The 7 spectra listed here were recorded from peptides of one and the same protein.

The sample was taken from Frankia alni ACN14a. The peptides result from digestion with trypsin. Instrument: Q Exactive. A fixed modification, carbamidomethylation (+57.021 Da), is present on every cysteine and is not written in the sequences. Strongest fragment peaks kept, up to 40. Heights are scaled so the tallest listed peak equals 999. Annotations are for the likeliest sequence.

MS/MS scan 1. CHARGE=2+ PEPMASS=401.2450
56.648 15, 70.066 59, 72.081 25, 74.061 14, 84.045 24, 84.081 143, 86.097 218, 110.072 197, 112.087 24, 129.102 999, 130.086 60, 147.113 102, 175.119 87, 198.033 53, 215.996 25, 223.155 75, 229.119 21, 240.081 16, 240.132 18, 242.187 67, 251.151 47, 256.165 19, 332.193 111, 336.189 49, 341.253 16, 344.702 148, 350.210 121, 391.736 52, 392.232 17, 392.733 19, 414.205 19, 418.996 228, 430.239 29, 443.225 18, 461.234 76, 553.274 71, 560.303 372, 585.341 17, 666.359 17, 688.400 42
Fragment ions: 147.113 [y(1)]; 332.193 [y(3)]; 461.234 [y(4)]; 560.303 [y(5)]; 688.400 [y(6)]; 344.702 [y(6)(2+)]; 242.187 [b(2)]; 341.253 [b(3)]; 129.102 [y(1)-18]; 130.086 [y(1)-17]; 443.225 [y(4)-18]; 336.189 [y(6)-17(2+)]; 392.733 [precursor-17(2+)]; 72.081 [imm(V)]; 84.045 [imm(E-18)]; 84.081 [imm(K-17)]; 86.097 [imm(L/I)]
ID: LKVEGQK
How sure: confident, 99%

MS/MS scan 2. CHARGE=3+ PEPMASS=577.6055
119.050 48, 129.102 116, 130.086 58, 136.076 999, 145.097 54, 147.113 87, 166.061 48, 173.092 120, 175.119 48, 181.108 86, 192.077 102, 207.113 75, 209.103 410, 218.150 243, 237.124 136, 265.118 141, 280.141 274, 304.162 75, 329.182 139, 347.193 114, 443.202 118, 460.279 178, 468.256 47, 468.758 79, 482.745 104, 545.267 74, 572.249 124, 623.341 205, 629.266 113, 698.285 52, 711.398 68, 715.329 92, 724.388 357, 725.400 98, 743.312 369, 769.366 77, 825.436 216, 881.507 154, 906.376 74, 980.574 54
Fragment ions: 147.113 [y(1)]; 218.150 [y(2)]; 347.193 [y(3)]; 460.279 [y(4)]; 623.341 [y(5)]; 724.388 [y(6)]; 825.436 [y(7)]; 209.103 [b(2)]; 280.141 [b(3)]; 443.202 [b(4)]; 572.249 [b(5)]; 629.266 [b(6)]; 743.312 [b(7)]; 906.376 [b(8)]; 129.102 [y(1)-18]; 130.086 [y(1)-17]; 329.182 [y(3)-18]; 181.108 [a(2)]; 237.124 [int YT-28]; 265.118 [int YT]; 136.076 [imm(Y)]
ID: AHAYEGNYTTYLEAK
How sure: confident, 99%

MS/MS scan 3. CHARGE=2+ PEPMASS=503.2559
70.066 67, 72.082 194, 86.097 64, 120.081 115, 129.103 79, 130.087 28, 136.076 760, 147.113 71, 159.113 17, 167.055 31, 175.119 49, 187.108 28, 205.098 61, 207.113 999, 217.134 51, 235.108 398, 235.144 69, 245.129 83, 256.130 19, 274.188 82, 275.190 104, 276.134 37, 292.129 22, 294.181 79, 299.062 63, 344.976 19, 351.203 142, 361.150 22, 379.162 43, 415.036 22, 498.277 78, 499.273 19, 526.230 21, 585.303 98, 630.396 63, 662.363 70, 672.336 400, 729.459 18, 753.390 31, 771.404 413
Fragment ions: 147.113 [y(1)]; 294.181 [y(2)]; 351.203 [y(3)]; 498.277 [y(4)]; 585.303 [y(5)]; 672.336 [y(6)]; 771.404 [y(7)]; 235.108 [b(2)]; 129.103 [y(1)-18]; 130.087 [y(1)-17]; 753.390 [y(7)-18]; 207.113 [a(2)]; 159.113 [int VS-28]; 187.108 [int VS]; 205.098 [int FG]; 292.129 [int SFG]; 379.162 [int SSFG]; 72.082 [imm(V)]; 120.081 [imm(F)]; 136.076 [imm(Y)]
ID: AYVSSFGFK
How sure: confident, 99%

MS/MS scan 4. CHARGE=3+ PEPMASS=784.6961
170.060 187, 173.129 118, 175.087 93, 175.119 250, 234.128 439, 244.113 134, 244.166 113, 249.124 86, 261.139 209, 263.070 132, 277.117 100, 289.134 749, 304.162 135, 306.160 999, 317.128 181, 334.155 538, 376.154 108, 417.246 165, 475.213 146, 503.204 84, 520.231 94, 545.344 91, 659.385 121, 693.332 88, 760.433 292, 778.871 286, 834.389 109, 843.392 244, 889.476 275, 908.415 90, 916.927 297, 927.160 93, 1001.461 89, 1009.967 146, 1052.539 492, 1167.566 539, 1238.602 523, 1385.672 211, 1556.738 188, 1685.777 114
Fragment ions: 175.119 [y(1)]; 304.162 [y(2)]; 417.246 [y(3)]; 545.344 [y(4)]; 659.385 [y(5)]; 760.433 [y(6)]; 889.476 [y(7)]; 1052.539 [y(8)]; 1167.566 [y(9)]; 1238.602 [y(10)]; 1385.672 [y(11)]; 1556.738 [y(13)]; 778.871 [y(13)(2+)]; 1685.777 [y(14)]; 843.392 [y(14)(2+)]; 916.927 [y(15)(2+)]; 1009.967 [y(16)(2+)]; 334.155 [b(2)]; 520.231 [b(3)]; 834.389 [y(14)-18(2+)]; 908.415 [y(15)-17(2+)]; 1001.461 [y(16)-17(2+)]; 306.160 [a(2)]; 249.124 [int FE-28]; 277.117 [int FE]
ID: WFWFEGNFADYETNKIER
How sure: confident, 99%

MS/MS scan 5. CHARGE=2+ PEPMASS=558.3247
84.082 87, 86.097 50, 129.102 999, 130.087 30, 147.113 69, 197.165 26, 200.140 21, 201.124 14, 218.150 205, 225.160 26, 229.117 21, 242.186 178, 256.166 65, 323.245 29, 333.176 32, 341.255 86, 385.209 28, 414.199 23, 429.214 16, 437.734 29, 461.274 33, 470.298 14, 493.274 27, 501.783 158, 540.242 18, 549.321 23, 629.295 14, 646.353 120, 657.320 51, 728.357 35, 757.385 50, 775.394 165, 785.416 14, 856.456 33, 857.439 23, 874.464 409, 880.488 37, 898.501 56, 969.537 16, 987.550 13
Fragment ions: 147.113 [y(1)]; 218.150 [y(2)]; 333.176 [y(3)]; 461.274 [y(4)]; 646.353 [y(6)]; 775.394 [y(7)]; 874.464 [y(8)]; 437.734 [y(8)(2+)]; 501.783 [y(9)(2+)]; 242.186 [b(2)]; 341.255 [b(3)]; 470.298 [b(4)]; 898.501 [b(8)]; 969.537 [b(9)]; 129.102 [y(1)-18]; 130.087 [y(1)-17]; 200.140 [y(2)-18]; 201.124 [y(2)-17]; 757.385 [y(7)-18]; 856.456 [y(8)-18]; 857.439 [y(8)-17]; 493.274 [y(9)-17(2+)]; 225.160 [b(2)-17]; 323.245 [b(3)-18]; 880.488 [b(8)-18]; 549.321 [precursor-18(2+)]; 229.117 [int VE]; 414.199 [int VEGQ]; 84.082 [imm(K-17)]; 86.097 [imm(L/I)]
ID: LKVEGQKDAK
How sure: confident, 99%

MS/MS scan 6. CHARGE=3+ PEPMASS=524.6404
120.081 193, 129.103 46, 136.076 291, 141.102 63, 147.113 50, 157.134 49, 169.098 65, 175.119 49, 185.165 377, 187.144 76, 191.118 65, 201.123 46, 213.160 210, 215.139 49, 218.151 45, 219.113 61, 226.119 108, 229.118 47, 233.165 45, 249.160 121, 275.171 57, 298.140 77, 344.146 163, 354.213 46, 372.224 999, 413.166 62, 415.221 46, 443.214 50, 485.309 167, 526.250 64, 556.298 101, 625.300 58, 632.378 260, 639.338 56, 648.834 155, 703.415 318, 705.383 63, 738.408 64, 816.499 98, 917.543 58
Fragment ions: 147.113 [y(1)]; 218.151 [y(2)]; 275.171 [y(3)]; 372.224 [y(4)]; 485.309 [y(5)]; 632.378 [y(6)]; 703.415 [y(7)]; 816.499 [y(8)]; 917.543 [y(9)]; 213.160 [b(2)]; 556.298 [b(5)]; 129.103 [y(1)-18]; 201.123 [y(2)-17]; 354.213 [y(4)-18]; 738.408 [b(7)-18]; 185.165 [a(2)]; 187.144 [int TL-28]; 191.118 [int AF-28]; 215.139 [int TL]; 219.113 [int AF]; 226.119 [int PGA]; 229.118 [int LD]; 344.146 [int LDD]; 443.214 [int LDDV]; 120.081 [imm(F)]
ID: VILDDVTLAFLPGAK
How sure: confident, 99%

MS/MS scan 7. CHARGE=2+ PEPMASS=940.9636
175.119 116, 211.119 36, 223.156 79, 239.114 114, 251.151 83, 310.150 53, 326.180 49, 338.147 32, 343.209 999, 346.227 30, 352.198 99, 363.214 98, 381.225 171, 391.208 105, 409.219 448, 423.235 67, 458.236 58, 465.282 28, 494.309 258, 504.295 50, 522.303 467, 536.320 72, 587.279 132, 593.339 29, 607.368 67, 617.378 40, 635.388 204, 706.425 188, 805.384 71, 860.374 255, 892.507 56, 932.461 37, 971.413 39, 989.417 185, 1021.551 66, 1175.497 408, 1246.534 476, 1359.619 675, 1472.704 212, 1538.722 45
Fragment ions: 175.119 [y(1)]; 343.209 [y(3)]; 458.236 [y(4)]; 587.279 [y(5)]; 860.374 [y(8)]; 989.417 [y(9)]; 1175.497 [y(10)]; 1246.534 [y(11)]; 1359.619 [y(12)]; 1472.704 [y(13)]; 805.384 [y(14)(2+)]; 409.219 [b(4)]; 522.303 [b(5)]; 635.388 [b(6)]; 706.425 [b(7)]; 892.507 [b(8)]; 1021.551 [b(9)]; 1538.722 [b(14)]; 326.180 [y(3)-17]; 971.413 [y(9)-18]; 391.208 [b(4)-18]; 504.295 [b(5)-18]; 617.378 [b(6)-18]; 381.225 [a(4)]; 494.309 [a(5)]; 211.119 [int TH-28]; 223.156 [int HI-28]; 239.114 [int TH]; 251.151 [int HI]; 310.150 [int ATH]; 352.198 [int THI]; 423.235 [int ATHI]; 465.282 [int THIL]
ID: VATHILAWEGTDEDPAR
How sure: confident, 99%

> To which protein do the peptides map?
Energy-dependent translational throttle protein EttA (ettA, Q0RPN7).

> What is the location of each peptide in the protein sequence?
VILDDVTLAFLPGAK (19-33), AHAYEGNYTTYLEAK (236-250), LKVEGQK (254-260), LKVEGQKDAK (254-263), AYVSSFGFK (426-434), VATHILAWEGTDEDPAR (507-523), WFWFEGNFADYETNKIER (524-541).

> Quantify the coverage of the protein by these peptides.
They cover 15% of the protein, 84 of its 560 residues.